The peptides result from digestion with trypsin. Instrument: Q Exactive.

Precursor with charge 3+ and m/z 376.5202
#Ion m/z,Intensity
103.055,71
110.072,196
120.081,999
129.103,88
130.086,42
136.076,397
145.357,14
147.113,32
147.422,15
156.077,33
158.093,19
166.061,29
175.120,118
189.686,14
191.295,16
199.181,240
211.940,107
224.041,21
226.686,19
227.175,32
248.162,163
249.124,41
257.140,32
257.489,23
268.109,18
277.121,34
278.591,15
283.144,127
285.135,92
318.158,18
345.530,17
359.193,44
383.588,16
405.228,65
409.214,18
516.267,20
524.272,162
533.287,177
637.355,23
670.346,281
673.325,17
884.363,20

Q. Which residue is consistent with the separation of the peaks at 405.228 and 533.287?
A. Gap of 128.059 observed, consistent with residue mass 128.059 for glutamine (Q).

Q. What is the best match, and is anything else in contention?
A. FYFHQVMR (99%)

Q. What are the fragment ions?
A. immonium H (110.07), immonium F (120.08), immonium Y (136.08), y1-NH3 (158.09), y1 (175.12), int(FH-CO) (257.14), a2 (283.14), int(FH) (285.14), y3 (405.23), y6^2 (409.21), y4 (533.29), y5 (670.35)

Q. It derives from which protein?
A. Uncharacterized protein YbfN (ybfN, O31454), residues 82 to 89.

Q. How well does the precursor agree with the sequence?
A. Theory gives m/z 376.5200; the error is then +0.5 ppm.

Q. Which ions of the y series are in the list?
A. y1, y3, y4, y5 and y6.